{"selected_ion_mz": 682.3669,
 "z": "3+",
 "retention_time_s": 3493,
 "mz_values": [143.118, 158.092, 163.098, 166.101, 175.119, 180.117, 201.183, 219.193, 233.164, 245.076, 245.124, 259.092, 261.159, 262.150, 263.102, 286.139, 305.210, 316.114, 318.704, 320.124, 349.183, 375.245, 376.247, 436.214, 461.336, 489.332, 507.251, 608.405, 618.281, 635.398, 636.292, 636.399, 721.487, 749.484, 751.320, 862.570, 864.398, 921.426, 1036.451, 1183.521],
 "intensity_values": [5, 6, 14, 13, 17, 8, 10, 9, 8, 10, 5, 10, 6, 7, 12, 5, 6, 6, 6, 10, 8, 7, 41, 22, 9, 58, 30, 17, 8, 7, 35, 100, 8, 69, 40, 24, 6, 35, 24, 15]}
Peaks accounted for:
ion	m/z
y1 +R	175.12
y2 +S	262.15
y3 +S	349.18
y4 +S	436.21
y5 +A	507.25
y6 +E	636.29
y7 +D	751.32
y8 +L	864.40
y9 +G	921.43
y10 +D	1036.45
y11 +F	1183.52
b1 +(itraq8)-A	376.25
b2 +L	489.33
b3 +F	636.40
b4 +L	749.48
b5 +L	862.57
y1-17	158.09
y2-17	245.12
y6-18	618.28
a2	461.34
a3	608.41
a4	721.49
int. LF-28	233.16
int. DE	245.08
int. LF	261.16
int. FD	263.10
int. DGL	286.14
int. DEA	316.11
int. FDG	320.12
tag ion	305.21
Putative peptide: (itraq8)-ALFLLFDGLDEASSSR [very strong]
PTMs: an iTRAQ 8-plex tag on the N-terminus | Chemical formula: C85[13C]7H145N22[15N]O29 | Intensity explained: 88% | Cleavages seen: 15 of 15 | Protein match: NACHT domain-containing protein (PCOR1329_LOCUS44816, A0ABN9U397)

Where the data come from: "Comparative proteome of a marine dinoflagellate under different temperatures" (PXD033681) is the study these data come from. Taxon: Prorocentrum donghaiense. The study asks how temperature changes the proteome of the marine dinoflagellate Prorocentrum donghaiense. Cultures were acclimated semi-continuously at 19, 22, 25 and 28 °C, and two biological replicates per temperature were combined in one iTRAQ 8-plex set that was fractionated before LC-MS/MS. The digest was prepared with trypsin. The spectra come from Q Exactive, and fragmentation was by HCD.